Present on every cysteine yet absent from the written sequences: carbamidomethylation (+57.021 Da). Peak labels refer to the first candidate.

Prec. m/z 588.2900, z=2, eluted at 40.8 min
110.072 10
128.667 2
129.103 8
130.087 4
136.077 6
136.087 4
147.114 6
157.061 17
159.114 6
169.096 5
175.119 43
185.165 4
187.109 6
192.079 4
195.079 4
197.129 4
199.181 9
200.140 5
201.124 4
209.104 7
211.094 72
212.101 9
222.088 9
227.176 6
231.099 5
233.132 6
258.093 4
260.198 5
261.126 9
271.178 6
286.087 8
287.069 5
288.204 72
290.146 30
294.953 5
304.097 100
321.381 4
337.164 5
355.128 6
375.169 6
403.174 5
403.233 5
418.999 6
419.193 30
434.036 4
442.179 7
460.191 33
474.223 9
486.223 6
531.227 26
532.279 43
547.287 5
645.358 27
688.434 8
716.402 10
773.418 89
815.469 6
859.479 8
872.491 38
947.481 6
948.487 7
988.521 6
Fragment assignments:
m/z 175.12: y1
m/z 290.15: y2
m/z 419.19: y3
m/z 532.28: y4
m/z 645.36: y5
m/z 716.40: y6
m/z 773.42: y7
m/z 872.49: y8
m/z 304.10: b2
m/z 403.17: b3
m/z 460.19: b4
m/z 531.23: b5
m/z 286.09: b2-H2O
m/z 287.07: b2-NH3
m/z 442.18: b4-H2O
m/z 375.17: a3
m/z 199.18: internal-LL-CO
m/z 227.18: internal-LL
Candidate: [Carbamyl]-Q[Deamidated]MVGALLEDR (confidence 99%)
Modifications: carbamylation on the N-terminus and deamidation on Q1
Molecular formula: C48H82N14O18S
Calculated monoisotopic mass: 1174.5652 Da
Share of listed intensity explained: 56%
Cleavages seen: 8 of 9

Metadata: Sampled organism(s): Homo sapiens. Protease: trypsin. The technique used to fragment the peptides was HCD.